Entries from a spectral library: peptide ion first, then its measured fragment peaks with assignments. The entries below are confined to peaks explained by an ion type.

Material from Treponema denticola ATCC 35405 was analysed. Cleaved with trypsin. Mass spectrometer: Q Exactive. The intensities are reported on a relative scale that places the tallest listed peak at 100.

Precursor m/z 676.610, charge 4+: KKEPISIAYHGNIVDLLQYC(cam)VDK
129.102;100 (b2^2+)
136.076;65 (immonium Y)
684.301;61 (y5)
833.451;54 (b15^2+)
669.861;54 (b12^2+)
795.334;51 (y6-NH3)
147.113;47 (y1)
262.140;45 (y2)
521.237;44 (y4)
812.359;43 (y6)
726.404;31 (b13^2+)
361.208;29 (y3)
201.123;26 (int IS)
130.086;24 (y1-NH3)
386.240;24 (b3)
324.101;22 (int YC(cam))
229.118;20 (int DL)
925.448;20 (y7)
133.043;19 (immonium C(cam))
242.150;16 (b4^2+)
452.159;14 (int QYC(cam))
368.230;14 (b3-H2O)
257.197;13 (b2)
889.996;13 (b16^2+)
173.129;12 (int IS-CO)
375.132;12 (int C(cam)VD)
1153.552;11 (y9)
824.942;10 (b15-NH3^2+)
292.129;10 (int QY)
Posterior probability: 0.99